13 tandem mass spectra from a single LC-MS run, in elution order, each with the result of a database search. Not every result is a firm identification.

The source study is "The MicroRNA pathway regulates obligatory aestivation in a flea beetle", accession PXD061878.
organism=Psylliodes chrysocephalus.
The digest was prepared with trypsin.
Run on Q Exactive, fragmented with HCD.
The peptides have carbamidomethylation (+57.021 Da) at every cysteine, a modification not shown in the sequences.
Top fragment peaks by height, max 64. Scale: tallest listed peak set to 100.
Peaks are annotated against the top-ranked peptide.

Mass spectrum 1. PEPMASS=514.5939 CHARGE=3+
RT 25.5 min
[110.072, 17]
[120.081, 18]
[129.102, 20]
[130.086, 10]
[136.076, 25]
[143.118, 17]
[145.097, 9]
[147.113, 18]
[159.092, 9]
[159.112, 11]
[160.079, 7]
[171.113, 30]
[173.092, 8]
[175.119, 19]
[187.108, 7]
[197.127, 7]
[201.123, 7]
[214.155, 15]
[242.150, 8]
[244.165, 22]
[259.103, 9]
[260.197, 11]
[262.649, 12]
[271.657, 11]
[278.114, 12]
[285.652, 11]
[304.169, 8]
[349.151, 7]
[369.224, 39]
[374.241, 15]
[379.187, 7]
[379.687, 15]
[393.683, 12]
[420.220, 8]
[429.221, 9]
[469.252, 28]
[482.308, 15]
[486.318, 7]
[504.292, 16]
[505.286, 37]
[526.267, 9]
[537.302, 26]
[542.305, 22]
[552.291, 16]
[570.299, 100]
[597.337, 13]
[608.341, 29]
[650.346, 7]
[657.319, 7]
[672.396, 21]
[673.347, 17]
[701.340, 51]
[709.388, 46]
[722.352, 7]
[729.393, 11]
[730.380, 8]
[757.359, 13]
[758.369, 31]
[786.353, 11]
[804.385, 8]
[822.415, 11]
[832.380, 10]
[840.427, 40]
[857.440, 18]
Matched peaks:
mz,ion
147.113,y1
260.197,y2
374.241,y3
537.302,y4
608.341,y5
709.388,y6
840.427,y7
469.252,b4
570.299,b5
285.652,b5++
701.340,b6
832.380,b7
129.102,y1-H2O
130.086,y1-NH3
822.415,y7-H2O
552.291,b5-H2O
542.305,a5
673.347,a6
804.385,a7
145.097,TA-CO internal
173.092,TA internal
278.114,YN internal
349.151,AYN internal
136.076,imm(Y)
Best match: RPTNTMMTAYNLK as its M+1 isotope - near certain, 99%
Bonds covered: 9 of 12; Organism: Psylliodes chrysocephalus; Order not shown by the fragments: R1-N4

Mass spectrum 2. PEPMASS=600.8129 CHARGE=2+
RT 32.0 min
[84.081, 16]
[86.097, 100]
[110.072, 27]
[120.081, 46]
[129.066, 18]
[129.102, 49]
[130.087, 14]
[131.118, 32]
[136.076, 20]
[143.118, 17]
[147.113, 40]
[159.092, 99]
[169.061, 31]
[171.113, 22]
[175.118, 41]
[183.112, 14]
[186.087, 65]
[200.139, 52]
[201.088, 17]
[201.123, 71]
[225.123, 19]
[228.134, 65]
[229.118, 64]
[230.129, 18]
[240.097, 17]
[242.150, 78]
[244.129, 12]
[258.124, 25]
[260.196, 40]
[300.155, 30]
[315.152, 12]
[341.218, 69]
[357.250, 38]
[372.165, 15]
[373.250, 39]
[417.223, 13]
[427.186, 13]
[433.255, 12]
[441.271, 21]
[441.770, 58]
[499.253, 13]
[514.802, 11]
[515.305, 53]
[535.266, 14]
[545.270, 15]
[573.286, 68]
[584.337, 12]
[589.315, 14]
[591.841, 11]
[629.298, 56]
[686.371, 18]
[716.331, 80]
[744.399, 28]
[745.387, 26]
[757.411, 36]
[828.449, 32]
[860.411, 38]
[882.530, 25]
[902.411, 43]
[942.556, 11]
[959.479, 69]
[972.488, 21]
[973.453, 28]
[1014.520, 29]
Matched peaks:
mz,ion
147.113,y1
573.286,y5
686.371,y6
757.411,y7
828.449,y8
1014.520,y9
186.087,b2
372.165,b3
129.102,y1-H2O
130.087,y1-NH3
499.253,y9-NH3++
169.061,b2-NH3
84.081,imm(K-NH3)
86.097,imm(L/I)
159.092,imm(W)
Best match: GQWAALPEAEK as its M+1 isotope - likely, 80%

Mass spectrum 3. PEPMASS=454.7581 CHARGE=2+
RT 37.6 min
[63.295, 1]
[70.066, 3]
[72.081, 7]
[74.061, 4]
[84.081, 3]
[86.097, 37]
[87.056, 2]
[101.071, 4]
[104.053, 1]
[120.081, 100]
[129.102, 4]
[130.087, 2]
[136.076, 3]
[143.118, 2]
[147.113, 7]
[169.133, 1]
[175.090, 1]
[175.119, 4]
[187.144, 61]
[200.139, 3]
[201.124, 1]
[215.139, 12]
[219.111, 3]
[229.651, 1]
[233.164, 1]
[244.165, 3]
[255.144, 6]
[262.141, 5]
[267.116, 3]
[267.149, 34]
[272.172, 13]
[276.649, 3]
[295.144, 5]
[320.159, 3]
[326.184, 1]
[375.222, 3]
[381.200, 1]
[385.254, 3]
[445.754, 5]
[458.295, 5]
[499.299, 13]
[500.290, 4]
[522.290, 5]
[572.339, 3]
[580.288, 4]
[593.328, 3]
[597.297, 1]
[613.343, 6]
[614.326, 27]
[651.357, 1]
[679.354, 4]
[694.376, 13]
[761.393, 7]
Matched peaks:
mz,ion
147.113,y1
262.141,y2
385.254,b3
499.299,b4
761.393,b6
381.200,b6++
129.102,y1-H2O
130.087,y1-NH3
84.081,imm(K-NH3)
87.056,imm(N)
101.071,imm(Q)
120.081,imm(F)
Best match: KQKNFDK as its M+1 isotope - toss-up, 60%

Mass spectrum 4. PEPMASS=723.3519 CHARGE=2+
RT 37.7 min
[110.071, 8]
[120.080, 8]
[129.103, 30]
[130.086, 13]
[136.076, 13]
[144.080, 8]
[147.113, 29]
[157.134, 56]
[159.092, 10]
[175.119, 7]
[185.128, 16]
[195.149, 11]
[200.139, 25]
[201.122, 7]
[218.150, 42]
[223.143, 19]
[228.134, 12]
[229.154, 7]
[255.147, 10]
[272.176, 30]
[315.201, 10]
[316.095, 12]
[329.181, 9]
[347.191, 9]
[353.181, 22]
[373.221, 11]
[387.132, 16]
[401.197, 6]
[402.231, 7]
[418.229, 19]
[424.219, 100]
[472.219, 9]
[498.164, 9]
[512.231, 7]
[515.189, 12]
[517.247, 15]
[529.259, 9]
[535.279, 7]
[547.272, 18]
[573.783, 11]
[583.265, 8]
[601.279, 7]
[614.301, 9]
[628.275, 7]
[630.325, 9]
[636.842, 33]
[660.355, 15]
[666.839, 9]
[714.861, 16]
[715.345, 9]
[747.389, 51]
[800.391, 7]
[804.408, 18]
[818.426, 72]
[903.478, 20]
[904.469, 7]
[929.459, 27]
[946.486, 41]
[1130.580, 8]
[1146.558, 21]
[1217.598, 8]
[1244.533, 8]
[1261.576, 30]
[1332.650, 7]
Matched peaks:
mz,ion
147.113,y1
218.150,y2
347.191,y3
418.229,y4
547.272,y5
660.355,y6
747.389,y7
818.426,y8
946.486,y9
1261.576,y12
185.128,b2
628.275,b6
129.103,y1-H2O
130.086,y1-NH3
200.139,y2-H2O
201.122,y2-NH3
329.181,y3-H2O
529.259,y5-H2O
929.459,y9-NH3
157.134,a2
316.095,DS(-h2o)M internal
Best match: ALDS(-h2o)MQASLEAEAK - toss-up, 60%; ALD(-h2o)SMQASLEAEAK - long shot, 25%
The peaks do not settle the modification site.
Organism: Psylliodes chrysocephalus

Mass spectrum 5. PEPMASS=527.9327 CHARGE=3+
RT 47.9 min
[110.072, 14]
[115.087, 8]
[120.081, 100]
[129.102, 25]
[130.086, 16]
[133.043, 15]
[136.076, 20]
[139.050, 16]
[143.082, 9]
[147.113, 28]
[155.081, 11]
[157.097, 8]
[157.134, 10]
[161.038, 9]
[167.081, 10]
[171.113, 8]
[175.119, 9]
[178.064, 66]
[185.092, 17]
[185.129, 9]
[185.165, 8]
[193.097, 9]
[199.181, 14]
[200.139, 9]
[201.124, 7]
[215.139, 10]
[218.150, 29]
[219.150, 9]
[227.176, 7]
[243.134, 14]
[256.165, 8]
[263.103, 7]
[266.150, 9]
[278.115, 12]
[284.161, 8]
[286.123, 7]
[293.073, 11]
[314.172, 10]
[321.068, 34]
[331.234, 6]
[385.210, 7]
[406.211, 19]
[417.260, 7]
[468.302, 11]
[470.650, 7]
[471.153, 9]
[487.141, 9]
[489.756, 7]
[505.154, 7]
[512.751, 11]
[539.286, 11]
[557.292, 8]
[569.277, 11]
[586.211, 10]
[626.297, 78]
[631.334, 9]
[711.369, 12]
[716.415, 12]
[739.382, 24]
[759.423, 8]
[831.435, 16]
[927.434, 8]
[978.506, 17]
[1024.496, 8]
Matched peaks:
mz,ion
147.113,y1
218.150,y2
406.211,y4
569.277,y5
626.297,y6
739.382,y7
1024.496,y10
512.751,y10++
143.082,b2
256.165,b3
385.210,b4
557.292,b6
711.369,b8
129.102,y1-H2O
130.086,y1-NH3
200.139,y2-H2O
201.124,y2-NH3
539.286,b6-H2O
115.087,a2
278.115,GYG internal
286.123,PGM internal
314.172,ALE internal
136.076,imm(Y)
Best match: AALEATPGMIGYGMAK as its M+1 isotope - near certain, 99%
Bonds covered: 11 of 15; Organism: Psylliodes chrysocephalus; Order not shown by the fragments: A5-T6, P7-G8, G13-M14

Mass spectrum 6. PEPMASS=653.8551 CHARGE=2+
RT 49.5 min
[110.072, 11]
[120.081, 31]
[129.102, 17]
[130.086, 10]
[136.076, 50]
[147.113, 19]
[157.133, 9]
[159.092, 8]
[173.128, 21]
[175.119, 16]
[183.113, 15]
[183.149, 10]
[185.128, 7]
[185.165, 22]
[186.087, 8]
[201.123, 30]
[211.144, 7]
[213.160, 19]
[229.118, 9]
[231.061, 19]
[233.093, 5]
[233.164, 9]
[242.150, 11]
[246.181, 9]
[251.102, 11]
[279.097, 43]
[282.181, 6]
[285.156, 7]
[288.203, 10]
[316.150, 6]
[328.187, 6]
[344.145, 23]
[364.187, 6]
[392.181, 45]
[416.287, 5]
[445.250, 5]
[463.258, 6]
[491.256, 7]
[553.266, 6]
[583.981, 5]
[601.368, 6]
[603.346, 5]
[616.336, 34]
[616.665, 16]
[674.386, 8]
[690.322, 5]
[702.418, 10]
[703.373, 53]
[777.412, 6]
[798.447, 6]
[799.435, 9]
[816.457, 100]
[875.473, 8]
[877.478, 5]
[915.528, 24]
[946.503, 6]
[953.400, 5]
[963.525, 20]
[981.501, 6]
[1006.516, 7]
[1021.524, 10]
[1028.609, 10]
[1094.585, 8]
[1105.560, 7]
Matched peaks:
mz,ion
175.119,y1
288.203,y2
616.336,y5
703.373,y6
816.457,y7
915.528,y8
1028.609,y9
279.097,b2
392.181,b3
798.447,y7-H2O
799.435,y7-NH3
251.102,a2
364.187,a3
173.128,LS-CO internal
183.113,LS-H2O internal
185.165,LV-CO internal
201.123,LS internal
213.160,LV internal
229.118,DL internal
328.187,DLV internal
136.076,imm(Y)
Best match: YDLVLSAQEIR - near certain, 99%
Bonds covered: 7 of 10; Organism: Psylliodes chrysocephalus; Order not shown by the fragments: Y1-D2, A7-E9

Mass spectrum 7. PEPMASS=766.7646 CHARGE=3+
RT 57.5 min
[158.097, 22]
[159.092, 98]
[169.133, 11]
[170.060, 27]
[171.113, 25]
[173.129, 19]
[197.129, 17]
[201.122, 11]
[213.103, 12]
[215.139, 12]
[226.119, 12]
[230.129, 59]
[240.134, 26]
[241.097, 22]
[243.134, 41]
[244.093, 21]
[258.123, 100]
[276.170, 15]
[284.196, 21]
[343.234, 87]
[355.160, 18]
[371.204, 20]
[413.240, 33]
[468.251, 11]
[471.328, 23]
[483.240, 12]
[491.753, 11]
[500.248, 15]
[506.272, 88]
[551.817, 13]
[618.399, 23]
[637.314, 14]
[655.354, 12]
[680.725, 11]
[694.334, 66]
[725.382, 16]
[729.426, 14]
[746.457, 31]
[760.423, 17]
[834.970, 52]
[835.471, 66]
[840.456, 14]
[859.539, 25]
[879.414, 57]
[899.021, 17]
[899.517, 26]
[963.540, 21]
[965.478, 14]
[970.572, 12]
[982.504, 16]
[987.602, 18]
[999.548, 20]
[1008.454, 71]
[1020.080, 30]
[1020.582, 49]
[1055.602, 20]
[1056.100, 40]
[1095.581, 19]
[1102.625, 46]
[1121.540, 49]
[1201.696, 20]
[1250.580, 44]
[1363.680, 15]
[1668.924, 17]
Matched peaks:
mz,ion
343.234,y3
471.328,y4
618.399,y5
746.457,y6
859.539,y7
987.602,y8
1102.625,y9
551.817,y9++
1201.696,y10
1668.924,y14
834.970,y14++
899.021,y15++
963.540,y16++
1020.080,y17++
1055.602,y18++
258.123,b2
371.204,b3
500.248,b4
982.504,b8
491.753,b8++
1095.581,b9
729.426,y6-NH3
970.572,y8-NH3
965.478,b8-NH3
483.240,b8-NH3++
230.129,a2
760.423,prec-NH3+++
169.133,PV-CO internal
197.129,PV internal
215.139,IE-CO internal
226.119,PQ internal
243.134,IE internal
244.093,DQ internal
276.170,FK internal
355.160,PQE internal
159.092,imm(W)
835.471,y14++ 13C
899.517,y15++ 13C
1020.582,y17++ 13C
1056.100,y18++ 13C
Best match: WAIEKPQELVDQLQFKPVK as its M+2 isotope - near certain, 99%
Bonds covered: 14 of 18; Organism: Psylliodes chrysocephalus; Order not shown by the fragments: P6-E8, P17-K19

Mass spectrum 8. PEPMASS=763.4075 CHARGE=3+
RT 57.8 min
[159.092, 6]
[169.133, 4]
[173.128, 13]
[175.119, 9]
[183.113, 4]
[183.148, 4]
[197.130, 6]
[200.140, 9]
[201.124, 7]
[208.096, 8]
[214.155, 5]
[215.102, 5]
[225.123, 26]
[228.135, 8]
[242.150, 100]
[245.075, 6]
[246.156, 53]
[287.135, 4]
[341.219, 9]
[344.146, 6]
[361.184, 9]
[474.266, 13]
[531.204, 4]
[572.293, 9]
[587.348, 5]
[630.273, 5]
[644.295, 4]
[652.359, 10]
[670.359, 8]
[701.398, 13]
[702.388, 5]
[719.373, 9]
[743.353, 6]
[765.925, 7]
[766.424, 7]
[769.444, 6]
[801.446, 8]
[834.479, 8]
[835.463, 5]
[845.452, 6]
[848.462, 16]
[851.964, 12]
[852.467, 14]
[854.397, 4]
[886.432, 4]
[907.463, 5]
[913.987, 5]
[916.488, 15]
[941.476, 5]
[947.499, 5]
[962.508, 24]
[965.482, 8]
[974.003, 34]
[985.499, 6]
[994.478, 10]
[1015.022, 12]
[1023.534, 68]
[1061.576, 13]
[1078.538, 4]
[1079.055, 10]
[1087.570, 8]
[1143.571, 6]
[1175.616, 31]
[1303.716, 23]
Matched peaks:
mz,ion
175.119,y1
246.156,y2
361.184,y3
474.266,y4
587.348,y5
701.398,y6
848.462,y7
962.508,y8
1061.576,y9
1175.616,y10
1303.716,y11
652.359,y11++
765.925,y13++
801.446,y14++
851.964,y15++
916.488,y16++
974.003,y17++
1023.534,y18++
1087.570,y19++
242.150,b2
341.219,b3
965.482,y17-NH3++
1015.022,y18-NH3++
1079.055,y19-NH3++
225.123,b2-NH3
854.397,b8-NH3
214.155,a2
200.140,QV-CO internal
215.102,VD internal
228.135,QV internal
245.075,DE internal
287.135,TAN internal
344.146,VDE internal
766.424,y13++ 13C
852.467,y15++ 13C
Best match: IQVDETANIKNVNFNILDAR as its M+1 isotope - near certain, 99%
Bonds covered: 18 of 19; Organism: Psylliodes chrysocephalus; Order not shown by the fragments: N8-I9

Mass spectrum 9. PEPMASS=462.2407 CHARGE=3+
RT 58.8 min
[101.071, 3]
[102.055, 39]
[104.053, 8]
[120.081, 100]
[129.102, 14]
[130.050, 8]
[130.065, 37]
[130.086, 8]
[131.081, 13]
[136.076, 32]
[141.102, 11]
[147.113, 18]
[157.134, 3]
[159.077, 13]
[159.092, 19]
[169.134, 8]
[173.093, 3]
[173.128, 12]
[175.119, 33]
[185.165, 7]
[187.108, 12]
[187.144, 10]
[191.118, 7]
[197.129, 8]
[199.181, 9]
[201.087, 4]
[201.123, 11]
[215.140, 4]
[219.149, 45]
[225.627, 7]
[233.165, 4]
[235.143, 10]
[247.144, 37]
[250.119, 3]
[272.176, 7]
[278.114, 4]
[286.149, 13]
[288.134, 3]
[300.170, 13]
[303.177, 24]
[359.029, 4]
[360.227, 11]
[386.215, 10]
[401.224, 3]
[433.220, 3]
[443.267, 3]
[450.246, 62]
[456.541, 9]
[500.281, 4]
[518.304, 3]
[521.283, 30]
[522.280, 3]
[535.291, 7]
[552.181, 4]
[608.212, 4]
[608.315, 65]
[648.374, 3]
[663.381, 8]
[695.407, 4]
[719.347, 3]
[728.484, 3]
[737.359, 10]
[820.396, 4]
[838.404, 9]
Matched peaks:
mz,ion
175.119,y1
303.177,y2
450.246,y3
225.627,y3++
521.283,y4
608.315,y5
737.359,y6
838.404,y7
247.144,b2
360.227,b3
286.149,y2-NH3
433.220,y3-NH3
719.347,y6-H2O
820.396,y7-H2O
219.149,a2
131.081,SA-CO internal
159.077,SA internal
272.176,IW-CO internal
288.134,WT internal
300.170,IW internal
101.071,imm(Q)
102.055,imm(E)
120.081,imm(F)
159.092,imm(W)
Best match: FVIWTESAFQR as its M+1 isotope - near certain, 99%
Bonds covered: 9 of 10; Organism: Psylliodes chrysocephalus; Order not shown by the fragments: F1-V2

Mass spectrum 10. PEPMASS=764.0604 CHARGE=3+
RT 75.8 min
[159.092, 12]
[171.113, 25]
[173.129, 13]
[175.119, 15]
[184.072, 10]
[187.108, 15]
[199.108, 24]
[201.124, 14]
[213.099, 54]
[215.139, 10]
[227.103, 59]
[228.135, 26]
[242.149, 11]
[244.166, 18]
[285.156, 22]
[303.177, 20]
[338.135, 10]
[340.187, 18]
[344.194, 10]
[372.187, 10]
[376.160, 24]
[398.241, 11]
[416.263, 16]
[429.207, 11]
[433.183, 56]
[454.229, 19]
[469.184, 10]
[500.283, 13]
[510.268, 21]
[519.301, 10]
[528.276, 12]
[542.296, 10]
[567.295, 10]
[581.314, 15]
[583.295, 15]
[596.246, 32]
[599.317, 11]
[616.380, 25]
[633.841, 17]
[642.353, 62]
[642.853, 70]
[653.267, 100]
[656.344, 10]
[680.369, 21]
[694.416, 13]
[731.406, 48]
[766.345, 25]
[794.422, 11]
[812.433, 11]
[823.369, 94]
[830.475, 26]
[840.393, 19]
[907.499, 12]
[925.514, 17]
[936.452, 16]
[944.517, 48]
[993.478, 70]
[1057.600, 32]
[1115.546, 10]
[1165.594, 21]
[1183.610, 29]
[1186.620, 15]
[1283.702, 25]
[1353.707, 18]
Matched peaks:
mz,ion
244.166,y2
680.369,y6
840.393,y7
694.416,b7
823.369,y7-NH3
Best match: IPGLLEALETPTN(deam)VCSVYSPK as its M+1 isotope - toss-up, 45%

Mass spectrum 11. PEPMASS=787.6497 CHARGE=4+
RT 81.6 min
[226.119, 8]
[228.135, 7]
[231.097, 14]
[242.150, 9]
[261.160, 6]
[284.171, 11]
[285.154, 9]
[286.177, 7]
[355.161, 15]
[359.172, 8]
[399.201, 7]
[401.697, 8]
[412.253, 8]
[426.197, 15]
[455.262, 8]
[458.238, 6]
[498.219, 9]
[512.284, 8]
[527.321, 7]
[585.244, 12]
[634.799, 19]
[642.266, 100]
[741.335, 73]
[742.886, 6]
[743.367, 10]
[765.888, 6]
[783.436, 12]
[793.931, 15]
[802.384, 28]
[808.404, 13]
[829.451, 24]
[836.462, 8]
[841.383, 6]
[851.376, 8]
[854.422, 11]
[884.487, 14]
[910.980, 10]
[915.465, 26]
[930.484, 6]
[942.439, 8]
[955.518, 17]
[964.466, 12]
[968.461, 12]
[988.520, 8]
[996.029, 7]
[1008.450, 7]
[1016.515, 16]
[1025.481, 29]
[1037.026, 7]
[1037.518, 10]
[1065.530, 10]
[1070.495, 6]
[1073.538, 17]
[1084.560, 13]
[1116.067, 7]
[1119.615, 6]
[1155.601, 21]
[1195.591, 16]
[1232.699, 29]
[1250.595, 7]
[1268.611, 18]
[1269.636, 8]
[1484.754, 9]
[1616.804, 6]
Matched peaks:
mz,ion
284.171,y2
399.201,y3
512.284,y4
783.436,y7
884.487,y8
955.518,y9
1084.560,y10
1155.601,y11
1484.754,y14
742.886,y14++
808.404,y15++
1037.026,y19++
1065.530,y20++
1116.067,y21++
802.384,b7
401.697,b7++
915.465,b8
458.238,b8++
1016.515,b9
1073.538,b10
765.888,b14++
988.520,a9
359.172,PFN internal
Best match: KPGQNYNITGPFNVMSEIAEATSAILDHK as its M+2 isotope - near certain, 99%
Bonds covered: 14 of 28; Organism: Psylliodes chrysocephalus; Order not shown by the fragments: K1-N7, P11-V14, S16-I18, S23-I25, H28-K29

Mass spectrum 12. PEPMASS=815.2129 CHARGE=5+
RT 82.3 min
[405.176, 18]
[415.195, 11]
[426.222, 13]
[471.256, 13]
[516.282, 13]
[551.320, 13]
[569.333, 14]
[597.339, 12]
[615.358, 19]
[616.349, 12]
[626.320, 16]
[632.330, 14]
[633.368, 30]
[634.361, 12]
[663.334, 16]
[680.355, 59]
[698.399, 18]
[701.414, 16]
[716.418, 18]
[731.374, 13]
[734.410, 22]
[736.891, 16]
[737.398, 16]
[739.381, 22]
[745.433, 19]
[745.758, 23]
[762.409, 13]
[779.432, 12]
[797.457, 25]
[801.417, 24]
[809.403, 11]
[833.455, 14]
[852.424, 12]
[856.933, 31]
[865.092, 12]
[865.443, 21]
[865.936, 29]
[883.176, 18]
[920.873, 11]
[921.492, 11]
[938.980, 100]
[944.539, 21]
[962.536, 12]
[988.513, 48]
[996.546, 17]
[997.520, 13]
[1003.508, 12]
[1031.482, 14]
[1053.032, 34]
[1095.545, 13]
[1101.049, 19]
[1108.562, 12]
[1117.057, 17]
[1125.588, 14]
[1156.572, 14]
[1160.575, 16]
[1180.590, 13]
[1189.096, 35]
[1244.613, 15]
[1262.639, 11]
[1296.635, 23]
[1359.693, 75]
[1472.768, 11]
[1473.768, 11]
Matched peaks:
mz,ion
633.368,y5
734.410,y6
996.546,y8
1125.588,y9
1262.639,y10
1359.693,y11
680.355,y11++
1472.768,y12
736.891,y12++
801.417,y13++
865.443,y14++
938.980,y15++
626.320,y15+++
988.513,y16++
1053.032,y17++
1117.057,y18++
1160.575,y19++
1189.096,y20++
1296.635,y22++
569.333,b6
962.536,b9
615.358,y5-H2O
1108.562,y9-NH3
1244.613,y10-H2O
856.933,y14-NH3++
1180.590,y20-NH3++
551.320,b6-H2O
698.399,b7-H2O
797.457,b8-H2O
944.539,b9-H2O
405.176,FQE internal
737.398,y12++ 13C
1473.768,y12 13C
Best match: SIGPLTFVFTGSGNVSQGSQEVFQELPHEYVTPEFLK as its M+3 isotope - near certain, 98%
Bonds covered: 18 of 36; Organism: Psylliodes chrysocephalus; Order not shown by the fragments: S1-T6, F7-F9, T10-V15, S16-Q17, Y30-V31, P33-K37

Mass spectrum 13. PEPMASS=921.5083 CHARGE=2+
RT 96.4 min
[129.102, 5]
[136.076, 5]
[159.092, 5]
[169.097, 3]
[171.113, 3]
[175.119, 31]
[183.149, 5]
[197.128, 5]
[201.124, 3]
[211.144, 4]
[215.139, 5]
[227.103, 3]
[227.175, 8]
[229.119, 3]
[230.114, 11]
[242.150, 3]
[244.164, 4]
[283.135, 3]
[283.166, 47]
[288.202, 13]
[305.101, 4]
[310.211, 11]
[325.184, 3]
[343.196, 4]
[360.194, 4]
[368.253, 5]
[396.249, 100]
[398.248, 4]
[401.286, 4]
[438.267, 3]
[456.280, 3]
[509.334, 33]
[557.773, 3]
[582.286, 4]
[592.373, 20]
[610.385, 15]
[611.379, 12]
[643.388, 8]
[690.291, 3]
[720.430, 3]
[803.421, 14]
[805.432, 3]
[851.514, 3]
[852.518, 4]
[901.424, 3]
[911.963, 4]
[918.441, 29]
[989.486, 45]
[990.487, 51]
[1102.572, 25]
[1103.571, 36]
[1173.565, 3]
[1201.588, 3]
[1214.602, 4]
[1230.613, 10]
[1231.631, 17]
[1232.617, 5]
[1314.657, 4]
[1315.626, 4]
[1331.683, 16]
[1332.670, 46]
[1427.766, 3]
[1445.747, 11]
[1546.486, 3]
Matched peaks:
mz,ion
175.119,y1
288.202,y2
401.286,y3
643.388,y5
803.421,y6
918.441,y7
989.486,y8
1102.572,y9
1231.631,y10
1332.670,y11
1445.747,y12
901.424,y7-NH3
1214.602,y10-NH3
1314.657,y11-H2O
1315.626,y11-NH3
990.487,y8 13C
Best match: ALVLLTQ(deam)LADCNQLLR - very likely, 95%
Bonds covered: 11 of 15; Organism: Psylliodes chrysocephalus; Order not shown by the fragments: A1-L4, N12-Q13